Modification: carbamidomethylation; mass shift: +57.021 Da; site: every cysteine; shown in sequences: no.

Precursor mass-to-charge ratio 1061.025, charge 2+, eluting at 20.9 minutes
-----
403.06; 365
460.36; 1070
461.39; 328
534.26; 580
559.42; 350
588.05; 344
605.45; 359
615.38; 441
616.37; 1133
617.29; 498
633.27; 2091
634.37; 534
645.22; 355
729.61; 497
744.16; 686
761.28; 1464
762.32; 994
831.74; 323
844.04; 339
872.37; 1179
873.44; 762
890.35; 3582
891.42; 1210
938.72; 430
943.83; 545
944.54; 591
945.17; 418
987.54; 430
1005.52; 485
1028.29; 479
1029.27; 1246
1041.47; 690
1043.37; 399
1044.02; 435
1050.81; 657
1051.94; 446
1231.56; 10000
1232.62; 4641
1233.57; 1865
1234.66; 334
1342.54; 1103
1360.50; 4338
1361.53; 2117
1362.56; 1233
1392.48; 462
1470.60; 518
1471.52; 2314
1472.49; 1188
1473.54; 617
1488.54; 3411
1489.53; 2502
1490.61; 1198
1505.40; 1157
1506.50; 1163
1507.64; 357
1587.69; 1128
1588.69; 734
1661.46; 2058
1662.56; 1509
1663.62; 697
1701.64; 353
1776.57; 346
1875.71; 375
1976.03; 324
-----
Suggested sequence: AYGELVQEPEM(+15.99)ELGVDVVK 0.99
Chemical formula: C93H149N21O33S
Share of listed intensity explained: 77%
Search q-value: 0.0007
Protein: Isocitrate lyase (LEL_04685, A0A162K4J3)
Residues: 491-509
Order not fixed by the main ion series: A1-Y2, G3-L5, P9-E10, M11-E12, V18-K19
Identified fragments:
-----
403.06; 365 (b4-18)
460.36; 1070 (y4)
461.39; 328 (y4 isotope)
534.26; 580 (b5)
559.42; 350 (y5)
588.05; 344 (?)
605.45; 359 (?)
615.38; 441 (b6-18)
616.37; 1133 (y6)
617.29; 498 (y6 isotope)
633.27; 2091 (b6)
634.37; 534 (b6 isotope)
645.22; 355 (?)
729.61; 497 (?)
744.16; 686 (b7-17)
761.28; 1464 (b7)
762.32; 994 (?)
831.74; 323 (?)
844.04; 339 (?)
872.37; 1179 (b8-18)
873.44; 762 (?)
890.35; 3582 (b8)
891.42; 1210 (b8 isotope)
938.72; 430 (?)
943.83; 545 (y17^2)
944.54; 591 (?)
945.17; 418 (?)
987.54; 430 (?)
1005.52; 485 (y9)
1028.29; 479 (?)
1029.27; 1246 (?)
1041.47; 690 (?)
1043.37; 399 (?)
1044.02; 435 (?)
1050.81; 657 (?)
1051.94; 446 (?)
1231.56; 10000 (y11)
1232.62; 4641 (y11 isotope)
1233.57; 1865 (?)
1234.66; 334 (?)
1342.54; 1103 (y12-18)
1360.50; 4338 (y12)
1361.53; 2117 (y12 isotope)
1362.56; 1233 (?)
1392.48; 462 (b12)
1470.60; 518 (y13-18)
1471.52; 2314 (y13-17)
1472.49; 1188 (y13-17 isotope)
1473.54; 617 (?)
1488.54; 3411 (y13)
1489.53; 2502 (y13 isotope)
1490.61; 1198 (?)
1505.40; 1157 (b13)
1506.50; 1163 (b13 isotope)
1507.64; 357 (?)
1587.69; 1128 (y14)
1588.69; 734 (y14 isotope)
1661.46; 2058 (b15)
1662.56; 1509 (b15 isotope)
1663.62; 697 (?)
1701.64; 353 (?)
1776.57; 346 (b16)
1875.71; 375 (b17)
1976.03; 324 (?)
-----

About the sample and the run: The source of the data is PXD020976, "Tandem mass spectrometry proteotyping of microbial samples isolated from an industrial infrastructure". Peptides were generated by digestion with trypsin. Acquisition was done on LTQ Orbitrap. Low-resolution MS/MS; allow 0.5 m/z on fragment masses.